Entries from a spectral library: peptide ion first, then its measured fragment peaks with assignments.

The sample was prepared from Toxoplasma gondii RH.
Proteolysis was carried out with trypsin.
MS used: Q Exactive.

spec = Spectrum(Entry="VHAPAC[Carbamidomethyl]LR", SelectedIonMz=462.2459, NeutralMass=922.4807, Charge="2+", productMz=np.array([102.055, 104.053, 106.050, 110.071, 115.087, 129.102, 130.086, 136.076, 141.066, 147.113, 149.074, 159.076, 166.061, 167.055, 167.081, 173.092, 175.119, 185.092, 185.165, 187.071, 201.087, 209.104, 209.139, 220.108, 233.096, 237.134, 240.134, 258.145, 261.090, 267.116, 276.155, 292.077, 292.165, 308.172, 316.113, 341.017, 359.028, 388.692, 391.180, 412.713, 429.088, 429.200, 453.732, 470.224, 501.231, 502.223, 519.240, 535.745, 586.280, 591.260, 600.266, 616.323, 630.273, 631.346, 648.282, 664.290, 687.360, 720.328, 776.379, 791.367, 795.332, 857.391, 906.360, 939.440]), i=np.array([16, 34, 7, 18, 5, 69, 15, 28, 19, 22, 10, 100, 20, 7, 13, 7, 12, 11, 14, 37, 6, 11, 11, 18, 12, 49, 8, 35, 7, 19, 29, 6, 9, 24, 8, 6, 64, 9, 6, 18, 28, 11, 6, 19, 10, 6, 6, 17, 9, 17, 8, 56, 6, 7, 24, 7, 58, 7, 23, 13, 6, 8, 6, 19]), ion=["", "", "", "imm. H", "", "", "", "", "", "", "", "", "", "", "", "", "y1", "", "", "", "", "", "a2", "", "", "b2", "internal-APA", "", "", "", "", "", "", "b3", "", "", "", "", "", "y7++", "", "", "precursor-NH3++", "", "", "", "", "", "", "", "", "y5", "", "", "", "", "y6", "", "", "", "", "", "", ""])
Confidence in the match: strong